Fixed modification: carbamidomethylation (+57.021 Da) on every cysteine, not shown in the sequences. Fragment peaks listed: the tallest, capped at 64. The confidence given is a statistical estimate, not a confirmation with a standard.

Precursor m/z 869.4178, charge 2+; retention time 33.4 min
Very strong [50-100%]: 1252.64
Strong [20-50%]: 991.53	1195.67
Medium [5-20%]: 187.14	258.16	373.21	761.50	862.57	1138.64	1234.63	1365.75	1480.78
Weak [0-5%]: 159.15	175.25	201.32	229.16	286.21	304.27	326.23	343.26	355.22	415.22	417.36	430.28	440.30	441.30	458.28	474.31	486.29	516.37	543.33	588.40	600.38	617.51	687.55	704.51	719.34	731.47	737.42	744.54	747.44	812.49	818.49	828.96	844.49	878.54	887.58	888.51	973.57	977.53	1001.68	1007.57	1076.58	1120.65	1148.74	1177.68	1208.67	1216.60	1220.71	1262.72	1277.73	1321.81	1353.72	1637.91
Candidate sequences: unknown
Observed mass: 1736.821 Da

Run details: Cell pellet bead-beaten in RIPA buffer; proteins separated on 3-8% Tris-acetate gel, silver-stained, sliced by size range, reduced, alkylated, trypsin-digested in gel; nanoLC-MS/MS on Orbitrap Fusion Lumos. Recorded for this sample: run type: fraction series; organism: Candidatus Nanohaloarchaeum antarcticus with Halorubrum lacusprofundi (enrichment co-culture); material: cells (whole cell protein extract); extract: SDS-PAGE gel slice, in-gel trypsin digest; fraction: gel slice below 52 kDa. The proteins had been digested by trypsin. The mass spectrometer used for acquisition was Orbitrap Fusion Lumos. Expect fragment mass errors of up to 0.5 m/z.